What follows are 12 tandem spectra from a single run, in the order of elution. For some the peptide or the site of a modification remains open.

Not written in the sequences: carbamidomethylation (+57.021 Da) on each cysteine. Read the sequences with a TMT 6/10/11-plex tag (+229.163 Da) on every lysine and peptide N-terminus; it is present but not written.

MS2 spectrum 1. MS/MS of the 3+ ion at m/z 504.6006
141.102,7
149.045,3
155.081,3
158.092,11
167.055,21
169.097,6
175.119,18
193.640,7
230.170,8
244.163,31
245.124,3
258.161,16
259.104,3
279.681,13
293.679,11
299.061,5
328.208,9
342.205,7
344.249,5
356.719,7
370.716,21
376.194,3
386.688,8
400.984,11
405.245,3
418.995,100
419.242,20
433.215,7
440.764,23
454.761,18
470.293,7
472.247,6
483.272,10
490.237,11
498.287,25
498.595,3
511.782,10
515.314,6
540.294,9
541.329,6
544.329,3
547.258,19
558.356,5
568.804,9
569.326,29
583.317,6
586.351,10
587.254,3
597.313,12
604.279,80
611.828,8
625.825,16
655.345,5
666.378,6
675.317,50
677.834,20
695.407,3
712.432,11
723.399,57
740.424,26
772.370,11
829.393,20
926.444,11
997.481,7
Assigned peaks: 175.119: y1 +R, 376.194: y4 +GGS, 433.215: y5 +G, 490.237: y6 +G, 547.258: y7 +G, 604.279: y8 +G, 675.317: y9 +A, 772.370: y10 +P, 386.688: y10^2, 829.393: y11 +G, 926.444: y12 +P, 997.481: y13 +A, 193.640: b1^2 +R, 515.314: b2 +E, 258.161: b2^2, 586.351: b3 +A, 293.679: b3^2, 342.205: b4^2 +P, 740.424: b5 +G, 370.716: b5^2, 419.242: b6^2 +P, 454.761: b7^2 +A, 483.272: b8^2 +G, 511.782: b9^2 +G, 540.294: b10^2 +G, 568.804: b11^2 +G, 597.313: b12^2 +G, 625.825: b13^2 +G, 158.092: y1-NH3, 245.124: y2-NH3, 587.254: y8-NH3, 498.287: b2-NH3, 569.326: b3-NH3, 666.378: b4-NH3, 723.399: b5-NH3, 558.356: a3, 712.432: a5, 498.595: prec-H2O^3, 141.102: internal AP-CO, 155.081: internal PG, 169.097: internal AP, 259.104: internal GGGS, 230.170: whole tag
Proposed peptide: REAPGPAGGGGGGSR
Estimated confidence: 99%
Explained intensity: 68%

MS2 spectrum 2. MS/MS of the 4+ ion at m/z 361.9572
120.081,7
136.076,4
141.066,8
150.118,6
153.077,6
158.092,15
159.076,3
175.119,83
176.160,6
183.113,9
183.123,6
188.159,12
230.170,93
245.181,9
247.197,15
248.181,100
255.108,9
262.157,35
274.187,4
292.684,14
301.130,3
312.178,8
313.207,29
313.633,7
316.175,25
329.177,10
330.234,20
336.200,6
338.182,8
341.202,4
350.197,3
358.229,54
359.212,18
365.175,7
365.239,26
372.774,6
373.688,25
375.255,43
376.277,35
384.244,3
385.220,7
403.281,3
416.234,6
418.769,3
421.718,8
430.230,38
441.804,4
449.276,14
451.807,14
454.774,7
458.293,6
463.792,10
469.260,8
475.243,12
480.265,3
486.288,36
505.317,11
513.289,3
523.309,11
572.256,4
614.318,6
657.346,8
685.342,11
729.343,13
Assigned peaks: 175.119: y1 +R, 312.178: y2 +H, 475.243: y3 +Y, 316.175: y4^2 +R, 373.688: y5^2 +D, 430.230: y6^2 +L, 358.229: b1 +Q, 486.288: b2 +Q, 158.092: y1-NH3, 614.318: y4-NH3, 729.343: y5-NH3, 365.175: y5-NH3^2, 421.718: y6-NH3^2, 469.260: b2-NH3, 330.234: a1, 458.293: a2, 385.220: internal LDR, 572.256: internal DRYH, 136.076: imm Y, 230.170: whole tag
Proposed peptide: QQVLDRYHR via the M+1 peak
Estimated confidence: 99%
Explained intensity: 46%

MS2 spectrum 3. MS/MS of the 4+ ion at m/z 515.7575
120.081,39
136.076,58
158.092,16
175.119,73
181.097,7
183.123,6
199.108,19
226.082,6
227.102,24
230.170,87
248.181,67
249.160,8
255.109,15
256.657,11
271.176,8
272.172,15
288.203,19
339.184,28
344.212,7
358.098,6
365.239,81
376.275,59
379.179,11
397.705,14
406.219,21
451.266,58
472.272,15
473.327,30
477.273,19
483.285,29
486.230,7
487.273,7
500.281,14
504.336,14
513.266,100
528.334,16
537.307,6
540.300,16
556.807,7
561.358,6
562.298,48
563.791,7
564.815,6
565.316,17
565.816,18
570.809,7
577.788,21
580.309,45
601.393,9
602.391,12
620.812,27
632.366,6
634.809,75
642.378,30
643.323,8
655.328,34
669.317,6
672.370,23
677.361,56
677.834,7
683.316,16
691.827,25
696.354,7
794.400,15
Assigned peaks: 175.119: y1 +R, 288.203: y2 +L, 451.266: y3 +Y, 580.309: y4 +E, 677.361: y5 +P, 339.184: y5^2, 540.300: b2 +YF, 655.328: b3 +D, 406.219: b4^2 +R, 513.266: b6^2 +VD, 577.788: b7^2 +E, 634.809: b8^2 +N, 691.827: b9^2 +N, 158.092: y1-NH3, 271.176: y2-NH3, 562.298: y4-H2O, 794.400: b4-NH3, 397.705: b4-NH3^2, 683.316: b9-NH3^2, 365.239: a1, 199.108: internal PE-CO, 227.102: internal PE, 486.230: internal DRVD, 120.081: imm F, 136.076: imm Y, 230.170: whole tag
Proposed peptide: YFDRVDENNPEYLR via the M+1 peak
Estimated confidence: 99%
Explained intensity: 64%

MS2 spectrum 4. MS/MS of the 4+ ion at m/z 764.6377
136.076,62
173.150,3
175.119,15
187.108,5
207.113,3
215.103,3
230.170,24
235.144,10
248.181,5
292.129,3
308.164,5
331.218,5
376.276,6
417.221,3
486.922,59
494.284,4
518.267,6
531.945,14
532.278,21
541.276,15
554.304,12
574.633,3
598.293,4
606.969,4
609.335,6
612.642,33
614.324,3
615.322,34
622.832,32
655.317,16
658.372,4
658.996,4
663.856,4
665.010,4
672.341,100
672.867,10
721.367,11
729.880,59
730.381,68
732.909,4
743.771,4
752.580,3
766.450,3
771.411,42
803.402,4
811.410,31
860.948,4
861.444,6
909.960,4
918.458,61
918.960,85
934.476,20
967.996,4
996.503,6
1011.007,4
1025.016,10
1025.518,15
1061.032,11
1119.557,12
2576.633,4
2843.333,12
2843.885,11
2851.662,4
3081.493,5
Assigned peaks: 175.119: y1 +R, 417.221: y3 +QN, 518.267: y4 +T, 615.322: y5 +P, 308.164: y5^2, 672.341: y6 +G, 771.411: y7 +V, 934.476: y8 +Y, 1119.557: y11 +GGA, 331.218: b1 +T, 494.284: b2 +Y, 554.304: b7^2, 622.832: b8^2 +H, 729.880: b10^2 +VD, 486.922: b10^3, 811.410: b11^2 +Y, 541.276: b11^3, 860.948: b12^2 +V, 918.458: b13^2 +D, 612.642: b13^3, 967.996: b14^2 +V, 996.503: b15^2 +G, 1025.016: b16^2 +G, 598.293: y5-NH3, 655.317: y6-NH3, 614.324: b8-NH3^2, 663.856: b9-NH3^2, 721.367: b10-NH3^2, 187.108: internal VD-CO, 215.103: internal VD, 292.129: internal GAY, 136.076: imm Y, 230.170: whole tag, 730.381: b10^2 iso1, 861.444: b12^2 iso1, 918.960: b13^2 iso1, 1025.518: b16^2 iso1
Proposed peptide: TYTIRNEHVDYVDVGGAYVGPTQNR via the M+2 peak
Estimated confidence: 99%
Explained intensity: 84%

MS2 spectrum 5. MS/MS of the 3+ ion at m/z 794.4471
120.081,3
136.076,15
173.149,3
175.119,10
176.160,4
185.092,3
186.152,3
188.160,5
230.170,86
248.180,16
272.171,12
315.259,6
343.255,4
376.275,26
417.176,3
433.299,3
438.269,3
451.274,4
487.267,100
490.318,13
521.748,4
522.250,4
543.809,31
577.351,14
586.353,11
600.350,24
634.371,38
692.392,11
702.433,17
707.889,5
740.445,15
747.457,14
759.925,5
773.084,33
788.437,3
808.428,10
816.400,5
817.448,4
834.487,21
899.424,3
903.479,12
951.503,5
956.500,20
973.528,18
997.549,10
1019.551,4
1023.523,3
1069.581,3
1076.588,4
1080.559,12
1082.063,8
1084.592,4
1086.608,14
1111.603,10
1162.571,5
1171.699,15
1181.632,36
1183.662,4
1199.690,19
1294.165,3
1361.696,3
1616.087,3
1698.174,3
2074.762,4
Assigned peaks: 376.275: y1 +K, 490.318: y2 +N, 577.351: y3 +S, 634.371: y4 +G, 747.457: y5 +L, 834.487: y6 +S, 997.549: y7 +Y, 1084.592: y8 +S, 1181.632: y9 +P, 1019.551: y17^2, 343.255: b1 +L, 973.528: b7, 487.267: b7^2, 1086.608: b8 +L, 543.809: b8^2, 1199.690: b9 +I, 600.350: b9^2, 692.392: b11^2 +PS, 817.448: b13^2 +YS, 956.500: b7-NH3, 1069.581: b8-NH3, 808.428: b13-H2O^2, 315.259: a1, 1171.699: a9, 788.437: prec-NH3^3, 185.092: internal PS, 136.076: imm Y, 230.170: whole tag
Proposed peptide: LSGSRQDLIPSYSLGSNK via the M+1 peak
Estimated confidence: 99%
Explained intensity: 69%

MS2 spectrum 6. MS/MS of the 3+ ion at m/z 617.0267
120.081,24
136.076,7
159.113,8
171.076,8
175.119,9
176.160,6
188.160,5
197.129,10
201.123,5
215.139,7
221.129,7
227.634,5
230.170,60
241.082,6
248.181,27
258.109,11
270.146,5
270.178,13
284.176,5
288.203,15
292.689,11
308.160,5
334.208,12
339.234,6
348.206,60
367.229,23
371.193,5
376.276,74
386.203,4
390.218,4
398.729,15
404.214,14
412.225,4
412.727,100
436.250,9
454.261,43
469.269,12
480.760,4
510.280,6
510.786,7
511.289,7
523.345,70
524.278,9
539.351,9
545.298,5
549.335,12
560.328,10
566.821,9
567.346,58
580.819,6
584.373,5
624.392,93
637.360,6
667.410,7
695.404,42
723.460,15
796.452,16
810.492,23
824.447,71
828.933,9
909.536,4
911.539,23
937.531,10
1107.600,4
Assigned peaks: 376.276: y1 +K, 523.345: y2 +F, 624.392: y3 +T, 723.460: y4 +V, 810.492: y5 +S, 911.539: y6 +T, 367.229: b1 +H, 454.261: b2 +S, 227.634: b2^2, 567.346: b3 +L, 284.176: b3^2, 695.404: b4 +Q, 348.206: b4^2, 824.447: b5 +E, 412.727: b5^2, 937.531: b6 +I, 469.269: b6^2, 436.250: b2-H2O, 549.335: b3-H2O, 404.214: b5-NH3^2, 510.786: b7-H2O^2, 1107.600: b8-H2O, 339.234: a1, 539.351: a3, 667.410: a4, 796.452: a5, 909.536: a6, 197.129: internal IT-H2O, 201.123: internal SL, 215.139: internal IT, 258.109: internal QE, 371.193: internal LQE, 120.081: imm F, 230.170: whole tag, 511.289: b7-H2O^2 iso1
Proposed peptide: HSLQEITSVTFK via the M+1 peak
Estimated confidence: 99%
Explained intensity: 80%

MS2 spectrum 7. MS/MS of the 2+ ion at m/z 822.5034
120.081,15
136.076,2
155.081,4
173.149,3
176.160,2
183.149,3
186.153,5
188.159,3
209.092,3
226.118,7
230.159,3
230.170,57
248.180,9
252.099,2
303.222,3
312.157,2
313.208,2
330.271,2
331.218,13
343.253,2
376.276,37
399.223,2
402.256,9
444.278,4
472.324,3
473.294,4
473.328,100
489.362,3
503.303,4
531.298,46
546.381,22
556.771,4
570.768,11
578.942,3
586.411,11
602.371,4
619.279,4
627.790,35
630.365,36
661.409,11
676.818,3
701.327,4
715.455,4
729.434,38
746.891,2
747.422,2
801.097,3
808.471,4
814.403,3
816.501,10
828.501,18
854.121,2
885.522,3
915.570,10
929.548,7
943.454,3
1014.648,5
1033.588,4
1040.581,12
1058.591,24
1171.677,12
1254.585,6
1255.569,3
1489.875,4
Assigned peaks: 376.276: y1 +K, 473.328: y2 +P, 586.411: y3 +I, 715.455: y4 +E, 816.501: y5 +T, 915.570: y6 +V, 1014.648: y7 +V, 331.218: b1 +T, 402.256: b2 +A, 531.298: b3 +E, 630.365: b4 +V, 729.434: b5 +V, 828.501: b6 +V, 929.548: b7 +T, 1058.591: b8 +E, 1171.677: b9 +I, 1040.581: b8-H2O, 303.222: a1, 503.303: a3, 602.371: a4, 399.223: internal AEVV, 230.170: whole tag
Proposed peptide: TAEVVVTEIPK
Estimated confidence: 99%
Explained intensity: 68%

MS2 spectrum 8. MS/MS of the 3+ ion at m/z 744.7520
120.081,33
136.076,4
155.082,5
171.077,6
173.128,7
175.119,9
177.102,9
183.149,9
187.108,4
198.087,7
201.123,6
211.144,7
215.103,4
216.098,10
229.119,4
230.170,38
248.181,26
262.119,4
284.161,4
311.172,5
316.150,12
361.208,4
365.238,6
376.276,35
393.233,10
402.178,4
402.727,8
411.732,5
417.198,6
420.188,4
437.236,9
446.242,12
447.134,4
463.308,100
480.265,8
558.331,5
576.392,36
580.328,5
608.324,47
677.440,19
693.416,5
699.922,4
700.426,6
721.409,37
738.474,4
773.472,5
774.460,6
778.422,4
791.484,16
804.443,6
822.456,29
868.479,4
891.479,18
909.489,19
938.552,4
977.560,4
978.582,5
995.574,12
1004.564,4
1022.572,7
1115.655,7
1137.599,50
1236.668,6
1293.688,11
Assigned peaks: 376.276: y1 +K, 463.308: y2 +S, 576.392: y3 +I, 677.440: y4 +T, 791.484: y5 +N, 938.552: y6 +F, 995.574: y7 +G, 393.233: b1 +Y, 480.265: b2 +S, 608.324: b3 +Q, 721.409: b4 +L, 822.456: b5 +T, 909.489: b6 +S, 1022.572: b7 +L, 1137.599: b8 +D, 1236.668: b9 +V, 1293.688: b10 +G, 773.472: y5-H2O, 774.460: y5-NH3, 977.560: y7-H2O, 804.443: b5-H2O, 891.479: b6-H2O, 1004.564: b7-H2O, 365.238: a1, 580.328: a3, 693.416: a4, 173.128: internal SL-CO, 187.108: internal DV-CO, 198.087: internal SQ-H2O, 201.123: internal SL, 215.103: internal DV, 216.098: internal SQ, 229.119: internal LD, 262.119: internal FN, 316.150: internal SLD, 417.198: internal TSLD, 420.188: internal GFNT, 120.081: imm F, 136.076: imm Y, 230.170: whole tag
Proposed peptide: YSQLTSLDVGFNTISK via the M+1 peak
Estimated confidence: 99%
Explained intensity: 80%

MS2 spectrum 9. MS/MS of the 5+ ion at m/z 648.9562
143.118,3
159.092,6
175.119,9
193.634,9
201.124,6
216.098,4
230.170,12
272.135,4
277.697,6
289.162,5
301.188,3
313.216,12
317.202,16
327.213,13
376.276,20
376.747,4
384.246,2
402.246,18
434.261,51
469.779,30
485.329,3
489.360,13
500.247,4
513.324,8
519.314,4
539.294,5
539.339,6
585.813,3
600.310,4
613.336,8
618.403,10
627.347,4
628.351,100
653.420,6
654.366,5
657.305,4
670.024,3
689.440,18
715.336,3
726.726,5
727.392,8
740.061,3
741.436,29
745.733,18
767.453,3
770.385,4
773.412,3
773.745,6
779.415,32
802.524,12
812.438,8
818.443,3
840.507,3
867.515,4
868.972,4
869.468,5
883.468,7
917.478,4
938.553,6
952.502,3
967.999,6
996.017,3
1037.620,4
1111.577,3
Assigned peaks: 175.119: y1 +R, 289.162: y2 +N, 402.246: y3 +I, 317.202: b1 +S, 513.324: b3 +PV, 628.351: b4 +D, 741.436: b5 +I, 840.507: b6 +V, 272.135: y2-NH3, 500.247: y4-NH3, 600.310: y5-CH4SO, 715.336: y6-CH4SO, 485.329: a3, 216.098: internal TGG, 230.170: whole tag
Proposed peptide: SPVDIVTGGISPVRDLDRLLQDM[+15.9949]DINR via the M+1 peak
Estimated confidence: 75%
Other possibilities: SPVDIVTGGISP[+15.9949]VRDLDRLLQDMDINR via the M+1 peak (10%)
Too few site-determining ions to place the modification firmly.

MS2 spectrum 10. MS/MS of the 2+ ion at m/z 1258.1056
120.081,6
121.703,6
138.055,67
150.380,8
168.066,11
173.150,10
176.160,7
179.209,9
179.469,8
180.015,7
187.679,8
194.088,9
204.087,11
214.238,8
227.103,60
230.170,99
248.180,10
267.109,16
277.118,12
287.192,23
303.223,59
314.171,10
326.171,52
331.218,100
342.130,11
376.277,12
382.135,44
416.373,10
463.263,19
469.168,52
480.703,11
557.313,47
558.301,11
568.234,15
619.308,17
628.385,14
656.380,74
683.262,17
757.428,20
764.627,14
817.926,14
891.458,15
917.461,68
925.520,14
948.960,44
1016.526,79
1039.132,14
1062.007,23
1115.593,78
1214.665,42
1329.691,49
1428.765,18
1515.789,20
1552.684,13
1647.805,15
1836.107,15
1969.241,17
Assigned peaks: 619.308: y5, 331.218: b1 +T, 557.313: b3 +PE, 656.380: b4 +V, 757.428: b5 +T, 917.461: b6 +C, 1016.526: b7 +V, 1115.593: b8 +V, 1214.665: b9 +V, 1329.691: b10 +D, 1428.765: b11 +V, 1515.789: b12 +S, 891.458: b14^2 +HE, 948.960: b15^2 +D, 1062.007: b17^2 +PE, 277.118: y2-NH3, 817.926: b13-H2O^2, 303.223: a1, 628.385: a4, 227.103: internal PE, 267.109: internal HE, 314.171: internal VVD, 326.171: internal PEV, 342.130: internal EDP, 382.135: internal HED, 469.168: internal SHED, 120.081: imm F, 230.170: whole tag
Proposed peptide: TPEVTCVVVDVSHEDPEVQF
Estimated confidence: 90%
Explained intensity: 74%

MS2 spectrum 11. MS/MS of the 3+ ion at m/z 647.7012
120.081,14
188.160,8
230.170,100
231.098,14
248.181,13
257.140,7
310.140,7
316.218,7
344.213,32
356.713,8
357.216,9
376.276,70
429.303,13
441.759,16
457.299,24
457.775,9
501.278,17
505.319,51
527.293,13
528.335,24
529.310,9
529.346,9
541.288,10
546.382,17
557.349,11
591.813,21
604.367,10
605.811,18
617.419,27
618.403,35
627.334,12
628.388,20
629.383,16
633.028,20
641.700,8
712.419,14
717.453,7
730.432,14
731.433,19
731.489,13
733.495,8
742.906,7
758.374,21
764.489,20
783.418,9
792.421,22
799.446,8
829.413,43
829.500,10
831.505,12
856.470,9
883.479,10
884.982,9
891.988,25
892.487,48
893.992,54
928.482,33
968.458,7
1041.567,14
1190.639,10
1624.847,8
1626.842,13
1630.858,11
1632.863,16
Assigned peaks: 376.276: y1 +K, 505.319: y2 +E, 618.403: y3 +L, 731.489: y4 +I, 742.906: y11^2, 799.446: y12^2 +L, 344.213: b1 +N, 457.299: b2 +L, 528.335: b3 +A, 629.383: b4 +T, 730.432: b5 +T, 829.500: b6 +V, 712.419: b5-H2O, 316.218: a1, 429.303: a2, 641.700: prec-H2O^3, 230.170: whole tag
Proposed peptide: NLATTVTEEILEK + a sodium ion in place of a proton (+21.982 Da) (site open)
Estimated confidence: 90%

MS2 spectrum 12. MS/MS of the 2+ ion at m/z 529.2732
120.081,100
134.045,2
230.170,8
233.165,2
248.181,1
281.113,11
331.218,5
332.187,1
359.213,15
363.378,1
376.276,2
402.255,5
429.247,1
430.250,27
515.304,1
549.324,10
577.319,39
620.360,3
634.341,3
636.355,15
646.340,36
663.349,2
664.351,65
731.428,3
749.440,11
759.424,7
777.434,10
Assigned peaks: 134.045: y1 +D, 281.113: y2 +F, 359.213: b1 +E, 430.250: b2 +A, 577.319: b3 +F, 664.351: b4 +S, 777.434: b5 +L, 646.340: b4-H2O, 759.424: b5-H2O, 331.218: a1, 402.255: a2, 549.324: a3, 636.355: a4, 749.440: a5, 120.081: imm F, 230.170: whole tag
Proposed peptide: EAFSLFD
Estimated confidence: 99%
Explained intensity: 94%

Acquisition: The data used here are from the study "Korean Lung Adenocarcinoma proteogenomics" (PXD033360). organism=Homo sapiens. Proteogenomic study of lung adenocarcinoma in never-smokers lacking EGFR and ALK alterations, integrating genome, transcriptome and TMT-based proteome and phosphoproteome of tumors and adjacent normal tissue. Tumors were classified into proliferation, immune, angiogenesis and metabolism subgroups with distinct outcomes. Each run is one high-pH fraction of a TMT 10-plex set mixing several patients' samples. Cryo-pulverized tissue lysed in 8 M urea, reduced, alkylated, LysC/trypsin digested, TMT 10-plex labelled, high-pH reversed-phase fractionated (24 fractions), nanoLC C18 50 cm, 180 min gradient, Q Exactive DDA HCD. The sample: material: lung tissue; clinical group: never-smoker lung adenocarcinoma without EGFR or ALK alteration; extract: tryptic peptides, high-pH reversed-phase fraction, global proteome; fraction: 13. Enzyme: trypsin. The spectra come from Q Exactive, and fragmentation was by HCD.